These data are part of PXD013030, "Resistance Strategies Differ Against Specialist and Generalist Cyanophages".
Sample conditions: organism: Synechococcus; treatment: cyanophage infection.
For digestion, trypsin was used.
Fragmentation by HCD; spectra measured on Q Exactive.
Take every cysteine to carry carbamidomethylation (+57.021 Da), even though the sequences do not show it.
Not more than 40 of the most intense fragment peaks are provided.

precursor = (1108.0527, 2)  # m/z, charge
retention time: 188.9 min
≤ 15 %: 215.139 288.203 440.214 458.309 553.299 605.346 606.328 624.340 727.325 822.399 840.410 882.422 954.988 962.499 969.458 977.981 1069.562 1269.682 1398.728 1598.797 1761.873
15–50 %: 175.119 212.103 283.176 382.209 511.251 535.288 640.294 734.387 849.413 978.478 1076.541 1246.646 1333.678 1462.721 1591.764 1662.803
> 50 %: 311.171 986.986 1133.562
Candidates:
1) EIPNVAEESLGNLDEM[Oxidation]GIIR, probability 99%
Mods: oxidation on M16
Formula: C93H155N25O35S
Precursor error: +3.2 ppm
Intensity explained: 94%
Backbone bonds with an ion: 16 of 19
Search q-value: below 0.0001
Order not fixed by the main ion series: E1-I2, P3-N4, G17-I18
Peak identities:
y1: 175.119
int. PN: 212.103
a2: 215.139
y2: 288.203
int. PNV: 311.171
int. PNVA: 382.209
y4: 458.309
int. PNVAE: 511.251
b5-H2O: 535.288
b5: 553.299
y5: 605.346
b6-H2O: 606.328
b6: 624.340
int. PNVAEE: 640.294
y6: 734.387
y7: 849.413
b8: 882.422
y18-CH4SO^2+: 954.988
y8: 962.499
b9: 969.458
y18-H2O^2+: 977.981
y18-NH3^2+: 978.478
y18^2+: 986.986
y10-CH4SO: 1069.562
y9: 1076.541
y10: 1133.562
y11: 1246.646
y12-CH4SO: 1269.682
y12: 1333.678
y13-CH4SO: 1398.728
y13: 1462.721
y14: 1591.764
y15-CH4SO: 1598.797
y15: 1662.803
y16: 1761.873